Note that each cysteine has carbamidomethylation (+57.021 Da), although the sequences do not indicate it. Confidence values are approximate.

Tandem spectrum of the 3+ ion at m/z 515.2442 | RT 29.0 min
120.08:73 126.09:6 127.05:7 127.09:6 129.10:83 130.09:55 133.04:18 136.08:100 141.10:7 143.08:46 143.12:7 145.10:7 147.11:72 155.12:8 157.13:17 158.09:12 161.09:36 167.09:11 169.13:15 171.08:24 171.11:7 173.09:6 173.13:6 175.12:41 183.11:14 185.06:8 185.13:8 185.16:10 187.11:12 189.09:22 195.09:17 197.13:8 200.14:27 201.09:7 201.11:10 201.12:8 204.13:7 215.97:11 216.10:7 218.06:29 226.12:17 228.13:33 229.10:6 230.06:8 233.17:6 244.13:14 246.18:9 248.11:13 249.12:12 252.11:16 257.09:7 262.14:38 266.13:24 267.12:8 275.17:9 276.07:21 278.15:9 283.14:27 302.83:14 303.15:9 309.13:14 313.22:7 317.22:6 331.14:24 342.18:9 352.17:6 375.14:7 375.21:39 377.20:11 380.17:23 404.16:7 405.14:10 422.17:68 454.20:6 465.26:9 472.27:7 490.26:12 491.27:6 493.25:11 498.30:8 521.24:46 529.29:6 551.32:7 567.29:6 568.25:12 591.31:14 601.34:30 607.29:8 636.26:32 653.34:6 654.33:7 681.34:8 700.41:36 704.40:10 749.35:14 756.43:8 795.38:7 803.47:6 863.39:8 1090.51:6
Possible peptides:
1. STAGHNLNLDVCDK | 99%
Elemental formula: C62H102N20O24S; Theoretical neutral mass: 1542.7097 Da; Precursor mass error: +0.7 ppm; Matched intensity: 38%; Backbone bonds with an ion: 10 of 13; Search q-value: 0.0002; Taxon: Proteus mirabilis; Observed mass: 1542.711 Da
Peak assignments: y1-H2O = 129.10; y1 = 147.11; y3 = 422.17; y1-NH3 = 130.09; y4 = 521.24; y2 = 262.14; a2 = 161.09; y5 = 636.26; b2-H2O = 171.08; int. AGH = 266.13; int. AGHN = 380.17; b2 = 189.09; Imm-C(cam) = 133.04; y6 = 749.35; y2-H2O = 244.13; int. GHN = 309.13; b6 = 568.25; y3-NH3 = 405.14; int. NLN = 342.18; y7 = 863.39; b7 = 681.34; b8 = 795.38; y3-H2O = 404.16; y9 = 1090.51; b5 = 454.20; a7 = 653.34

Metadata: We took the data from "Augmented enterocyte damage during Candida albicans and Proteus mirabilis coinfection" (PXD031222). Species listed for the study: Candida albicans and Proteus mirabilis HI4320. Protein digestion was performed with trypsin. Instrument used: Q Exactive HF.